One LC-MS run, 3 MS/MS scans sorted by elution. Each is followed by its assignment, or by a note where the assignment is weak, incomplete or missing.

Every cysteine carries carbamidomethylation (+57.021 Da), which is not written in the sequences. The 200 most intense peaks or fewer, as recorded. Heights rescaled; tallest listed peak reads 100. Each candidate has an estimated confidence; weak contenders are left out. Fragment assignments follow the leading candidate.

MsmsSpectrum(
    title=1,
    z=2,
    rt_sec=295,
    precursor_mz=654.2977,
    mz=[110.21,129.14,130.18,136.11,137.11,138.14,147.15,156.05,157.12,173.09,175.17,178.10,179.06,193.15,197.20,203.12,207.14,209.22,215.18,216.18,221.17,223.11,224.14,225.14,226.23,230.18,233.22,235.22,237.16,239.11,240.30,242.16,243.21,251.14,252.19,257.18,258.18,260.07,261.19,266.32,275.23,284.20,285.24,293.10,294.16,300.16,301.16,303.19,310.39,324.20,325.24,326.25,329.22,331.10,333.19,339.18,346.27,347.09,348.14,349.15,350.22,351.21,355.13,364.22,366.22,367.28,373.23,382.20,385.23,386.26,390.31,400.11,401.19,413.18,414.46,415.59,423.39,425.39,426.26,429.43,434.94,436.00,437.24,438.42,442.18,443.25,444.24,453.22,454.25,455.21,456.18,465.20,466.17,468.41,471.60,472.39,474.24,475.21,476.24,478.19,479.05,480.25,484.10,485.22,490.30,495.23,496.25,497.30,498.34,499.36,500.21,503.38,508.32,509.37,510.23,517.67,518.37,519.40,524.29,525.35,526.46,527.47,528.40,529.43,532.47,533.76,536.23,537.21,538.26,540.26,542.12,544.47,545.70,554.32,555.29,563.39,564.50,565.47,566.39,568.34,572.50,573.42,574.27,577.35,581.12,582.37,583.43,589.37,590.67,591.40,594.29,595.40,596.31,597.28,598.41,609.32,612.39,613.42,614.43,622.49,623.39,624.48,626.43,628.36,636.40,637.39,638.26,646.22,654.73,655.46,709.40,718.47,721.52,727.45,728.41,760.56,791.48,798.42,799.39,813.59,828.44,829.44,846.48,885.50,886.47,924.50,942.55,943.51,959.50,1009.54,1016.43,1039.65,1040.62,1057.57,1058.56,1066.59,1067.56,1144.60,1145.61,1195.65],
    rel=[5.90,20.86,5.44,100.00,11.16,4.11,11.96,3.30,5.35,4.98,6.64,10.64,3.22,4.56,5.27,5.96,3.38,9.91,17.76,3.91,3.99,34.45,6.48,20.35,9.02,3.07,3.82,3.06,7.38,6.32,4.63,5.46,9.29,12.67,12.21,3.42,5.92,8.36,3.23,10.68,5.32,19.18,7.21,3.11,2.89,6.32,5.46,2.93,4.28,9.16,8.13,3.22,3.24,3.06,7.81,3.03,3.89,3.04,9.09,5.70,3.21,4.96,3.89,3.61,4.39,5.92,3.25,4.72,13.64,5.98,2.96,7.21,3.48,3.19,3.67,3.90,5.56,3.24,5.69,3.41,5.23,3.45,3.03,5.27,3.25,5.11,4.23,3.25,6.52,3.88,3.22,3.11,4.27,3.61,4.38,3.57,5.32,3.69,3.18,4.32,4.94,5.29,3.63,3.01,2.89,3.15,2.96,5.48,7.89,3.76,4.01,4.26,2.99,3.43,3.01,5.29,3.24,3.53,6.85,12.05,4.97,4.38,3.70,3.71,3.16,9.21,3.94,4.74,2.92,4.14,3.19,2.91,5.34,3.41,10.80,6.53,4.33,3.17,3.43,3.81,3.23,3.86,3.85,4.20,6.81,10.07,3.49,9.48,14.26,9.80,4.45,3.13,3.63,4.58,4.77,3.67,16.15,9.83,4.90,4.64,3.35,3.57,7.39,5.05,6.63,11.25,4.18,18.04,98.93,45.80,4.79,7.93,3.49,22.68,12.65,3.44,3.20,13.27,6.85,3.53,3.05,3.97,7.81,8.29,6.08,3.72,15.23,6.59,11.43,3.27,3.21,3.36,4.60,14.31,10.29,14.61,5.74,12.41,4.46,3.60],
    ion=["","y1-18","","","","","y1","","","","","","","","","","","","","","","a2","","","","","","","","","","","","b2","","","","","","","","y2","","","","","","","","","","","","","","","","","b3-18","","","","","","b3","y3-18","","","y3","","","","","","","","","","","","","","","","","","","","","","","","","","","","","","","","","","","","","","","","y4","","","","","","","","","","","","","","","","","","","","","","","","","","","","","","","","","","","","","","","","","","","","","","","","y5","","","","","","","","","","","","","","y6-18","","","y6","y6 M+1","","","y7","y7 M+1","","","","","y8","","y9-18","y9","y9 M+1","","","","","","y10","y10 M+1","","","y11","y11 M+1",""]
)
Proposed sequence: YSDGSAN(+0.98)NLTHK
How sure: 55%
Lower-ranked matches: YSDGSANN(+0.98)LTHK 45%
Same sequence; the site is what is uncertain.
Protein match: Ribonucleoside-diphosphate reductase 1 subunit alpha (nrdA, P00452)
Precursor neutral mass: 1306.581 Da

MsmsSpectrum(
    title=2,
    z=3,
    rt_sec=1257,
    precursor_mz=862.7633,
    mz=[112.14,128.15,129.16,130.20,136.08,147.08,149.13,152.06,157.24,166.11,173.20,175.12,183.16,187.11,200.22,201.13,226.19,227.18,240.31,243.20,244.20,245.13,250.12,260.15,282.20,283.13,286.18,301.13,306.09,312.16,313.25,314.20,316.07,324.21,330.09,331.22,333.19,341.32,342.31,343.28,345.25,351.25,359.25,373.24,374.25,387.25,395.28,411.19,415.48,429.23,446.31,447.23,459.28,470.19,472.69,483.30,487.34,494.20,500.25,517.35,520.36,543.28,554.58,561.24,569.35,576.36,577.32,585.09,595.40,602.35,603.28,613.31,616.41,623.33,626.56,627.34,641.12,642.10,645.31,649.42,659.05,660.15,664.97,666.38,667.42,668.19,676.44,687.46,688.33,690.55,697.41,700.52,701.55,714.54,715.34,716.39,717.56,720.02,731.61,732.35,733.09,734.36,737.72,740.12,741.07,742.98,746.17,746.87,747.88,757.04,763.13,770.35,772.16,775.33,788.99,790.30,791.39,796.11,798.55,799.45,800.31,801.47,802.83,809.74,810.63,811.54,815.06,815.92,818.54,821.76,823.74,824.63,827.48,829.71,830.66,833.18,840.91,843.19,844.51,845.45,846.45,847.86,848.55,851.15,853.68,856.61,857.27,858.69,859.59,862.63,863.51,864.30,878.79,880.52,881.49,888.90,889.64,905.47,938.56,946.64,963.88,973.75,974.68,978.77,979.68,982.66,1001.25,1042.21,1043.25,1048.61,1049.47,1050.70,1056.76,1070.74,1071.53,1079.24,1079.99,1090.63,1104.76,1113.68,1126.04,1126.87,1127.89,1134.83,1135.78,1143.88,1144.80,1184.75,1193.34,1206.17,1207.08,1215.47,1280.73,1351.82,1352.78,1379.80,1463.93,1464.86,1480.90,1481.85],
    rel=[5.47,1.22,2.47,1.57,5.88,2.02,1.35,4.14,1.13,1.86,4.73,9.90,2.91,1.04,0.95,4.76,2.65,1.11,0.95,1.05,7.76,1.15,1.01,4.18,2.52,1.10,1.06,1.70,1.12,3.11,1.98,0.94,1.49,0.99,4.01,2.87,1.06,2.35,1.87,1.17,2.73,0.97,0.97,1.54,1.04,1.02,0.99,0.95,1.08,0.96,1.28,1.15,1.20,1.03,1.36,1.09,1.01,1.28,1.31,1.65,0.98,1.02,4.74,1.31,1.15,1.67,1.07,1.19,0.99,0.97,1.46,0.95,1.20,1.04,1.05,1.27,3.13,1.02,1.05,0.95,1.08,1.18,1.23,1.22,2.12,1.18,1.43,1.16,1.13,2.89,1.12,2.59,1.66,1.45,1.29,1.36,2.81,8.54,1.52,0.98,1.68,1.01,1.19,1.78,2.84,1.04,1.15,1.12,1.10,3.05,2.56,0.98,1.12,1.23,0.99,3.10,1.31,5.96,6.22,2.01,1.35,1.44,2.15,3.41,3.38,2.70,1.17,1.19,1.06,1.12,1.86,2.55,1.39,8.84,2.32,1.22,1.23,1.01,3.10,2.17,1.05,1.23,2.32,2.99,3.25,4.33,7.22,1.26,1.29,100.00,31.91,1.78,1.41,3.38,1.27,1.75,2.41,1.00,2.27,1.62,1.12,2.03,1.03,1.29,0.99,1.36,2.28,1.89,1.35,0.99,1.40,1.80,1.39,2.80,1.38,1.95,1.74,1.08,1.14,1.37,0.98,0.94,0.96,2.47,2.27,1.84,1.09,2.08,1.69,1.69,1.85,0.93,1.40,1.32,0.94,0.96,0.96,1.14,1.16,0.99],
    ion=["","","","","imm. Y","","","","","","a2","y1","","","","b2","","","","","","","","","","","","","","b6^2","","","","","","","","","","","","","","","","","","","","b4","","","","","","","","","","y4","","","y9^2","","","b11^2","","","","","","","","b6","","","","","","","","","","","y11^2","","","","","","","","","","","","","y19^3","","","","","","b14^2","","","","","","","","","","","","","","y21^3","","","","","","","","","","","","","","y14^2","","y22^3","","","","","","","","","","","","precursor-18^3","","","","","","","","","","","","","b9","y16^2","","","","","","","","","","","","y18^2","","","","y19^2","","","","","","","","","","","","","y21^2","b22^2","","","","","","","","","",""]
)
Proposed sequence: VTVEGHADERGTPEYNISLGERR selected as M+1
How sure: 98%
Mods: none
Backbone bonds with an ion: 12 of 22
Protein match: Peptidoglycan-associated lipoprotein (pal, P0A913)
Precursor neutral mass: 2585.268 Da (M+1 peak)

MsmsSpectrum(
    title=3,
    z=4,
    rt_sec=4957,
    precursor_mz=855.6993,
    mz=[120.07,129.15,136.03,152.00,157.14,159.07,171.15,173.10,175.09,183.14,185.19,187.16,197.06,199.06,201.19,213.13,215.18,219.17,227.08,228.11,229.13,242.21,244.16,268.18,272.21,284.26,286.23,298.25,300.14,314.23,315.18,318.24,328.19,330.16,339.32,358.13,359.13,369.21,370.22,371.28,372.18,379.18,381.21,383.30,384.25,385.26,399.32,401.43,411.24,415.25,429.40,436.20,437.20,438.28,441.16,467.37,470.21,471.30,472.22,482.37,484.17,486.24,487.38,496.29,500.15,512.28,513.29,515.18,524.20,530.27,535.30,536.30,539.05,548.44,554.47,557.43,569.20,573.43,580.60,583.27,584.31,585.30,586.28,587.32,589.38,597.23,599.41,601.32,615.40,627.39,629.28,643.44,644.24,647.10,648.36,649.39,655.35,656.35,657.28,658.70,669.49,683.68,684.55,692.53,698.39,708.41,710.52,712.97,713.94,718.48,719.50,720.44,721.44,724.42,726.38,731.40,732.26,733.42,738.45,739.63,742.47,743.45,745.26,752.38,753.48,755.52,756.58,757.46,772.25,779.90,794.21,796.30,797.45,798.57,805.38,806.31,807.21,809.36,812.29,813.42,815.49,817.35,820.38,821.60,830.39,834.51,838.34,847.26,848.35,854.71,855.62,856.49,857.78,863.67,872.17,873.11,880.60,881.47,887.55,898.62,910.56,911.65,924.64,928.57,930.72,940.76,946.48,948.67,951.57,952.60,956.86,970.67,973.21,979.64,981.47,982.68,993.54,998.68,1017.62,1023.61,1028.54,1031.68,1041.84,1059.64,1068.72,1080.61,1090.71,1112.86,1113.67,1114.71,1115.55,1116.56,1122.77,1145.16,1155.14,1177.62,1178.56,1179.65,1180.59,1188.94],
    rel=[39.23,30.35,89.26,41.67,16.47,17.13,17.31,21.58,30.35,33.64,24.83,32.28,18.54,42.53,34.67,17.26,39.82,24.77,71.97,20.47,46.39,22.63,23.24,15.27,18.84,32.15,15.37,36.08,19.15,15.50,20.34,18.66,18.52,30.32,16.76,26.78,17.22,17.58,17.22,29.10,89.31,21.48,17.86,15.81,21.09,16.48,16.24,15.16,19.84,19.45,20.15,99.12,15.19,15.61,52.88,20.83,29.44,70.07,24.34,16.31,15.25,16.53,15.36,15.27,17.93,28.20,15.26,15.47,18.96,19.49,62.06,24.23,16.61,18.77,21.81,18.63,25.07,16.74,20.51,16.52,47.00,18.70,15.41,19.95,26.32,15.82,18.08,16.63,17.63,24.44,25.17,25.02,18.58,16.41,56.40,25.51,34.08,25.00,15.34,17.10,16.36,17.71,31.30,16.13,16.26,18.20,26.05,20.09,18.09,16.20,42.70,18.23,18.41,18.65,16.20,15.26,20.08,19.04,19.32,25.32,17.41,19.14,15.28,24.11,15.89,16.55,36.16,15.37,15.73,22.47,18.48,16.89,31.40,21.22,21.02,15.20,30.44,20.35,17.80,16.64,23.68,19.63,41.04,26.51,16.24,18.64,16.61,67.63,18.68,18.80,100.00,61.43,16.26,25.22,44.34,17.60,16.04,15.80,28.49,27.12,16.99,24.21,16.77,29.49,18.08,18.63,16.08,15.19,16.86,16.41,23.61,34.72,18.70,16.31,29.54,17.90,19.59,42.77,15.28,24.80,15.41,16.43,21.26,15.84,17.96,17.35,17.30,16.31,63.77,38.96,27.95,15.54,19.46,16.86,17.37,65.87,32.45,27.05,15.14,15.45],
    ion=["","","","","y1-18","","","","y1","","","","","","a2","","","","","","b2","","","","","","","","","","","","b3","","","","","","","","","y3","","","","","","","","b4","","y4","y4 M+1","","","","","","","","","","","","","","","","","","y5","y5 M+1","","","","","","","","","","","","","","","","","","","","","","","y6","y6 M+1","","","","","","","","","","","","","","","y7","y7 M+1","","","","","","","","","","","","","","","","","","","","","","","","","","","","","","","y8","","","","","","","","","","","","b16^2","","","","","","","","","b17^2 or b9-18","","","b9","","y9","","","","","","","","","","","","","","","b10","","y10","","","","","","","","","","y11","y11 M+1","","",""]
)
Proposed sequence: LDVSTTESLLIDKAQQLTLTAPEMTALVGGM(+15.99)R selected as M+1
How sure: 75%
Lower-ranked matches: LDVSTTESLLIDKAQQ(+0.98)LTLTAPEMTALVGGM(+15.99)R 5%; LDVSTTESLLIDKAQ(+0.98)QLTLTAPEMTALVGGM(+15.99)R 5%
A deamidated peptide is hard to tell from a heavier isotope of the unmodified one.
Protein match: Catalase-peroxidase 1 (katG1, Q7A978)
Precursor neutral mass: 3418.768 Da (M+1 peak)

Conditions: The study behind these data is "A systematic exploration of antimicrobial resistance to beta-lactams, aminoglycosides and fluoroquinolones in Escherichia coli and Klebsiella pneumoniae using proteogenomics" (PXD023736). Sample origin: Escherichia coli. Sample details: material: cell pellet; medium: Mueller-Hinton II broth; time: overnight culture. Protein digestion was performed with trypsin. Instrument: Orbitrap Fusion Lumos; fragmentation: HCD. Fragment masses are of low resolution, good to about 0.5 m/z.